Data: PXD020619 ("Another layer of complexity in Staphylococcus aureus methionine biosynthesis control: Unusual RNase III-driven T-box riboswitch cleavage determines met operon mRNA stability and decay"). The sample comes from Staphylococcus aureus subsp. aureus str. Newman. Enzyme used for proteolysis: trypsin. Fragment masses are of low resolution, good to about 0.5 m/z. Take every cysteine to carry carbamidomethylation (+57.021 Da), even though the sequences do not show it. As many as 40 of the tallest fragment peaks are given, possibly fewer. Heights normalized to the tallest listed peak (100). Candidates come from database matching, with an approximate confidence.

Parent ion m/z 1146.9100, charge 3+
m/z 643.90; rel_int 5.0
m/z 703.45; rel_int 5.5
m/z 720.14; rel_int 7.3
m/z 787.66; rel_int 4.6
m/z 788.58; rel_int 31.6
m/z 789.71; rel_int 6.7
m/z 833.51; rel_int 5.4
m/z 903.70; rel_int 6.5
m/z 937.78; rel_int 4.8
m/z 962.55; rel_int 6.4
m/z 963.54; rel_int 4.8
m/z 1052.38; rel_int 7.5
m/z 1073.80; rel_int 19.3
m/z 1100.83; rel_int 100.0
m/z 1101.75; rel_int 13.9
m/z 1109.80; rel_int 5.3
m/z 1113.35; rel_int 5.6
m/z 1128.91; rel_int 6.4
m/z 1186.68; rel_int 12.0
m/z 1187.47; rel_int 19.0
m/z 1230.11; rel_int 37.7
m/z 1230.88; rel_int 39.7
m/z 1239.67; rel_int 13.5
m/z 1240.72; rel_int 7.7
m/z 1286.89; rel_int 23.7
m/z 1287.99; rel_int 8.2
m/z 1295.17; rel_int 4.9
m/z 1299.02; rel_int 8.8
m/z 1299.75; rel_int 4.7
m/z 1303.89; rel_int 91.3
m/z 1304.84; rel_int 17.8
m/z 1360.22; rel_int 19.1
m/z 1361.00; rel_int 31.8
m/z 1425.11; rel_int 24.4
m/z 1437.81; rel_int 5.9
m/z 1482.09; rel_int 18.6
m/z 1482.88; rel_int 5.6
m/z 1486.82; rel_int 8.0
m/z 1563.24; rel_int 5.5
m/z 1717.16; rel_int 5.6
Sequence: TPDYNELFSGDPTWVTESIGGVGIDGR[Label:13C(6)15N(4)]PLVTK[Label:13C(6)15N(2)]
Chance of being right: 99%
PTMs: a heavy SILAC label on R27 and a heavy SILAC label on K32
Error: -0.8 ppm
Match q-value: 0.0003
Protein: Formate acetyltransferase (pflB, Q99WZ7)
Precursor neutral mass: 3437.708 Da
Explained peaks: y7 at 788.58, y8 at 903.70, y10 at 1073.80, y13 at 1286.89, y17 at 1717.16, y20²⁺ at 1052.38, y21²⁺ at 1100.83, y23²⁺ at 1186.68, y24²⁺ at 1230.11, y25²⁺ at 1303.89, y26²⁺ at 1360.22, y27²⁺ at 1425.11, y28²⁺ at 1482.09, y31³⁺ at 1113.35, b7 at 833.51, b11 at 1239.67, b6-NH3 at 703.45, b8-H2O at 962.55, y7 iso1 at 789.71, b11 iso1 at 1240.72, y13 iso1 at 1287.99